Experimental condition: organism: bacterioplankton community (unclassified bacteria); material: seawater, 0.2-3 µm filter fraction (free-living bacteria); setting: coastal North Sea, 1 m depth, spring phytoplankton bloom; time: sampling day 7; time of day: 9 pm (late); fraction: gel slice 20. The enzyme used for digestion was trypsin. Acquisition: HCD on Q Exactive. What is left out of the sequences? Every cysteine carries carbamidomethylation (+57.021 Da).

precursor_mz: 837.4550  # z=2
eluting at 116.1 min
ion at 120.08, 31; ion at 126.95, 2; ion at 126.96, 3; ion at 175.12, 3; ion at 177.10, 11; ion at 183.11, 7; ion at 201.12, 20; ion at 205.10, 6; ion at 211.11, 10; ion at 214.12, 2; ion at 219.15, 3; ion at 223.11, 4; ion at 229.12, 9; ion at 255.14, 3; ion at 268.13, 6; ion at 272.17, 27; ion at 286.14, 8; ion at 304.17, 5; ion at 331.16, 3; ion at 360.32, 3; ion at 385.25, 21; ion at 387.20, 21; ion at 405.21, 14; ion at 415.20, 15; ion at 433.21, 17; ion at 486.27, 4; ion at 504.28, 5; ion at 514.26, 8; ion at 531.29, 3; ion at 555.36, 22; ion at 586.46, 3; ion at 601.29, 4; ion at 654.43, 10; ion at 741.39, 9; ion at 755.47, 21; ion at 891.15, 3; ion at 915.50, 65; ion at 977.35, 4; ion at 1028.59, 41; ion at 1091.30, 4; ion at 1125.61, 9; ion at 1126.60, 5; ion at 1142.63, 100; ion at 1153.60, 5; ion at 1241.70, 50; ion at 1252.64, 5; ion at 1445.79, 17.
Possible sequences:
1) EVGFVNLCTVGLLPR, probability 0.50
2) EVGFVNLCTVGLIPR, probability 0.50
Leucine and isoleucine cannot be told apart here.
Fragment assignments, taking the likeliest candidate: 120.08 -> Imm-F, 175.12 -> y1, 177.10 -> internal GF-CO, 201.12 -> a2, 205.10 -> internal GF, 211.11 -> b2-H2O, 214.12 -> internal VN, 229.12 -> b2, 255.14 -> y2-NH3, 268.13 -> b3-H2O, 272.17 -> y2, 286.14 -> b3, 304.17 -> internal VGF, 385.25 -> y3, 405.21 -> a4, 415.20 -> b4-H2O, 433.21 -> b4, 514.26 -> b5-H2O, 555.36 -> y5, 654.43 -> y6, 741.39 -> b7-H2O, 755.47 -> y7, 915.50 -> y8, 1028.59 -> y9, 1125.61 -> y10-NH3, 1142.63 -> y10, 1241.70 -> y11, 1445.79 -> y13